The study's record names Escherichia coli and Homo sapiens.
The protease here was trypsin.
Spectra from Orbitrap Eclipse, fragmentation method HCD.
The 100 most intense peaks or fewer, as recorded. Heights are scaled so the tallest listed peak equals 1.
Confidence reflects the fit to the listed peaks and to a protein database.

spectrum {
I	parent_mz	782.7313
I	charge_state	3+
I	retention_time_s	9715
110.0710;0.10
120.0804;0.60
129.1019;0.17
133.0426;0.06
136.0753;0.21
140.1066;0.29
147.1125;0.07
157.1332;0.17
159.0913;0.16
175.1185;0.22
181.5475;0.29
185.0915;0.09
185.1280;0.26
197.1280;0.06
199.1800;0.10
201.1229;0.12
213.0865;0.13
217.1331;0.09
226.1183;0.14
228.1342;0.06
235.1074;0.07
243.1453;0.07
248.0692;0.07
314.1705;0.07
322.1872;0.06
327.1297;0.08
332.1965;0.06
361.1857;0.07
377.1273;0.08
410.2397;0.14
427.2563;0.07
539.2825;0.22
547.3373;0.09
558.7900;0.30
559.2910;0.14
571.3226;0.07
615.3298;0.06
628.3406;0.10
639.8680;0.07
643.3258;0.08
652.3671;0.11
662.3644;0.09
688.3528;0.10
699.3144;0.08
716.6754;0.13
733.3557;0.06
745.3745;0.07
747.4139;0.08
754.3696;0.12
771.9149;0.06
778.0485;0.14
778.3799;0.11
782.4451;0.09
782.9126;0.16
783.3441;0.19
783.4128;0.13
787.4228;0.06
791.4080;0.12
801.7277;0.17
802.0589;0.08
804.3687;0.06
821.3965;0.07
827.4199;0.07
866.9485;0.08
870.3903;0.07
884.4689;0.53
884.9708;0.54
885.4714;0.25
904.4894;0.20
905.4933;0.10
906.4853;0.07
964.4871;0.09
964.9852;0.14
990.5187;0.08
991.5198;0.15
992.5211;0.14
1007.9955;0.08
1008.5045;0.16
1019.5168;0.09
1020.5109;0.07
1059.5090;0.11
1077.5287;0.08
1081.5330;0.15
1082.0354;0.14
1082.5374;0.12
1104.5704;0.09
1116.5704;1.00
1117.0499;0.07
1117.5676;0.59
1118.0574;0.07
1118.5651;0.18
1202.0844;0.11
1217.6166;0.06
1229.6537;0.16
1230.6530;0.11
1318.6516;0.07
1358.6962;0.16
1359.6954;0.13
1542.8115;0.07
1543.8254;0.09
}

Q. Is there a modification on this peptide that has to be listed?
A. Yes, it has carbamidomethylation on C5 and propionylation on K8.

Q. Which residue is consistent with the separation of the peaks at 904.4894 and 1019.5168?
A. Taking the difference yields 115.0274, in agreement with aspartate (D), residue mass 115.0269.

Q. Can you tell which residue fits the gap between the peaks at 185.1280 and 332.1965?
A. The residue mass of phenylalanine (F) is 147.0684, which matches the gap of 147.0685.

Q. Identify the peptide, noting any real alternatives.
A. IAFSC(cam)PQK(prop)ELPDLEDLMKR
Assignment confidence: good, 90%

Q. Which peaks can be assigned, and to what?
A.
ion	m/z
y1	175.1185
y4	547.3373
y5	662.3644
y6	791.4080
y7	904.4894
y8	1019.5168
y9	1116.5704
y9++	558.7900
y10	1229.6537
y10++	615.3298
y11	1358.6962
y12	1542.8115
y12++	771.9149
y14++	884.4689
y15++	964.4871
y16++	1007.9955
y17++	1081.5330
y18++	1117.0499
b2	185.1280
b3	332.1965
b7	804.3687
y13-NH3++	827.4199
b18-H2O++	1077.5287
a2	157.1332
int. PD-CO	185.0915
int. PD	213.0865
int. PQ	226.1183
int. FS	235.1074
int. SC(cam)	248.0692
int. K(prop)E	314.1705
int. PQK(prop)	410.2397
int. K(prop)EL	427.2563
int. PQK(prop)E	539.2825
int. PQK(prop)EL	652.3671
imm F	120.0804
imm C(cam)	133.0426
y9++ M+1	559.2910
y14++ M+1	884.9708
y14++ M+2	885.4714
y7 M+1	905.4933
y15++ M+1	964.9852
y16++ M+1	1008.5045
y17++ M+1	1082.0354
y17++ M+2	1082.5374
y9 M+1	1117.5676
y9 M+2	1118.5651
y10 M+1	1230.6530
y11 M+1	1359.6954
y12 M+1	1543.8254

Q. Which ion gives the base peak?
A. Peak at m/z 1116.5704, assigned y9: the last 9 residues (PDLEDLMKR), charge 1+.

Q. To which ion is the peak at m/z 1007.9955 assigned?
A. Assignment for m/z 1007.9955: y16++, i.e. the last 16 residues (SCPQKELPDLEDLMKR), charge 2+.

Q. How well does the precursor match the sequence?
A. Computed m/z 782.7326, giving -1.6 ppm error.

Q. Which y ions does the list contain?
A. y1, y4, y5, y6, y7, y8, y9, y10, y11, y12, y14, y15, y16, y17 and y18.